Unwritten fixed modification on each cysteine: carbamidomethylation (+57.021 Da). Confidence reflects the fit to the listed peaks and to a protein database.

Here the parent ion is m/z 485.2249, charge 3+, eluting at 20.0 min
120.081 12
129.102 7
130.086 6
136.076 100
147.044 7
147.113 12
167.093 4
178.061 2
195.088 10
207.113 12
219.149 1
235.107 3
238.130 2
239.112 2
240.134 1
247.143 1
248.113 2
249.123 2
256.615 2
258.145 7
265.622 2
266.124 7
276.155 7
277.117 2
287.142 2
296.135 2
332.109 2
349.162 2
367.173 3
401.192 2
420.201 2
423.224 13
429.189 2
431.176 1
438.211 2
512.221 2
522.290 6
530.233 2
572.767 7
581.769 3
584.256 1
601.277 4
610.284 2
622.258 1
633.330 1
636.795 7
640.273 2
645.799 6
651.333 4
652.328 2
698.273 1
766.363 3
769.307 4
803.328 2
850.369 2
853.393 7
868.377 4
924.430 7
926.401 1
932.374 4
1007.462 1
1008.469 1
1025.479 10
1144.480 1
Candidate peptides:
1) YAGHTASDEVFEK - very high
Modified residues: none | Theoretical neutral mass: 1452.6521 Da | Mass error: +0.5 ppm | Explained intensity: 88% | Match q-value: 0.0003 | Species: Escherichia coli | Measured neutral mass: 1452.653 Da | Order not shown by the fragments: none
Peak annotations: 136.08 is Imm-Y, 423.22 is y3+, 120.08 is Imm-F, 147.11 is y1+, 207.11 is a2+, 195.09 is int(GH), 1025.48 is y9+, 258.15 is y2-H2O+, 266.12 is int(AGH), 129.10 is y1-H2O+, 636.80 is y12-H2O++, 276.16 is y2+, 924.43 is y8+, 572.77 is y10-H2O++, 853.39 is y7+, 130.09 is y1-NH3+, 645.80 is y12++, 522.29 is y4+, 932.37 is b9+, 651.33 is y5+, 601.28 is b6+, 167.09 is int(GH-CO), 367.17 is int(AGHT), 581.77 is y10++, 766.36 is y6+, 235.11 is b2+, 277.12 is int(FE), 332.11 is int(SDE), 296.14 is int(GHT), 512.22 is b5-H2O+, 249.12 is int(FE-CO), 610.28 is y11++, 401.19 is a4+, 239.11 is int(HT), 803.33 is b8+, 530.23 is b5+, 265.62 is b5++, 256.62 is b5-H2O++, 429.19 is b4+, 247.14 is int(VF), 1008.47 is y9-H2O+ 13C, 633.33 is y5-H2O+, 1007.46 is y9-H2O+, 431.18 is int(SDEV), 219.15 is int(VF-CO)

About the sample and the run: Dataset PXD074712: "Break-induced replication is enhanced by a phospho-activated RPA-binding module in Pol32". Organisms in this study: Escherichia coli and Saccharomyces cerevisiae. Sample conditions: material: recombinant Trx-Pol32 RBM (aa 248-264) fusion protein expressed in E. coli; treatment: in vitro kinase reaction with TAP-tagged Cdc7. Cleavage enzyme: trypsin. How were the spectra acquired? On Orbitrap Exploris 480, using HCD.